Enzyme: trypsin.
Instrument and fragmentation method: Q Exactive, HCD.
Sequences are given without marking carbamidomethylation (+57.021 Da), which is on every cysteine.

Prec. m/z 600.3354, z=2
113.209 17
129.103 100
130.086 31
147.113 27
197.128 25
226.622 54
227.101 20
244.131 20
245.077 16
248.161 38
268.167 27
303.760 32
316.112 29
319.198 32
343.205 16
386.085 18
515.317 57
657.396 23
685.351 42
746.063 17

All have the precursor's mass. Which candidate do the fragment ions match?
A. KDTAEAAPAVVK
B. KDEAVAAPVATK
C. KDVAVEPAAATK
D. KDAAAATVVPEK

The answer is B.

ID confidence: 99%
Peak annotations: 129.103 [y1-H2O], 130.086 [y1-NH3], 147.113 [y1], 197.128 [int(PV)], 227.101 [b2-NH3], 244.131 [b2], 245.077 [int(DE)], 248.161 [y2], 268.167 [int(APV)], 316.112 [int(DEA)], 319.198 [y3], 515.317 [y5], 657.396 [y7], 685.351 [b7]